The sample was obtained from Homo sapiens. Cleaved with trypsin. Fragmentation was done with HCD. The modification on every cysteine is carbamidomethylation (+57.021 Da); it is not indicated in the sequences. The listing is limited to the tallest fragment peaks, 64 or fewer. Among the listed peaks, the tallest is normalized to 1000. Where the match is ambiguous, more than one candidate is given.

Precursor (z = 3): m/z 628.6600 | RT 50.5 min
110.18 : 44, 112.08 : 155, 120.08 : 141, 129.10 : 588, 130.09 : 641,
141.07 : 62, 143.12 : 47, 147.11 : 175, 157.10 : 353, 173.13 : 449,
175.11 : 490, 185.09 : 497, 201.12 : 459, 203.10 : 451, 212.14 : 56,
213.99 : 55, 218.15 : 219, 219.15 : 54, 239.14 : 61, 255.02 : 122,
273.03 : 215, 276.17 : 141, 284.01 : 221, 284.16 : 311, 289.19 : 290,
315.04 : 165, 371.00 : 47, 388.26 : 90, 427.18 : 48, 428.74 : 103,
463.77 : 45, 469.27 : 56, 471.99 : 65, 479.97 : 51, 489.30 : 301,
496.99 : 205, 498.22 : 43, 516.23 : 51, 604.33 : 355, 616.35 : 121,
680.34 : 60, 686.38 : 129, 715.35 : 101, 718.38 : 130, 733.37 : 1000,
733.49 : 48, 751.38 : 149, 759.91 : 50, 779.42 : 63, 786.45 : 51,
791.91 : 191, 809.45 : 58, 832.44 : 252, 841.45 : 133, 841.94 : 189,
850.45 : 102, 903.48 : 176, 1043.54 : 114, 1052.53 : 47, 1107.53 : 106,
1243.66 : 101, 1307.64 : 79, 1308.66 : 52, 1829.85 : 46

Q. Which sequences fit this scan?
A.
1) TTVFKSLGM(ox)AVEDTVAAK | probable

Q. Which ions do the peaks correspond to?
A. y7 = 733.37, y1-17 = 130.09, y1-18 = 129.10, b2-18 = 185.09, a2 = 175.11, y2-17 = 201.12, b2 = 203.10, y6 = 604.33, b3-18 = 284.16, y5 = 489.30, y3 = 289.19, y8 = 832.44, y2 = 218.15, y15^2+ = 791.91, y9 = 903.48, y1 = 147.11, imm(F) = 120.08, internal-FK = 276.17, y16^2+ = 841.45, y14^2+ = 718.38, y11 = 1107.53, y4 = 388.26, y16-64^2+ = 809.45, y15-64^2+ = 759.91

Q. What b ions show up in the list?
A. b2.

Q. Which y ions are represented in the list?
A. y1, y2, y3, y4, y5, y6, y7, y8, y9, y11, y14, y15 and y16.

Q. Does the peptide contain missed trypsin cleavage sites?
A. Count: 1. Location: after K5.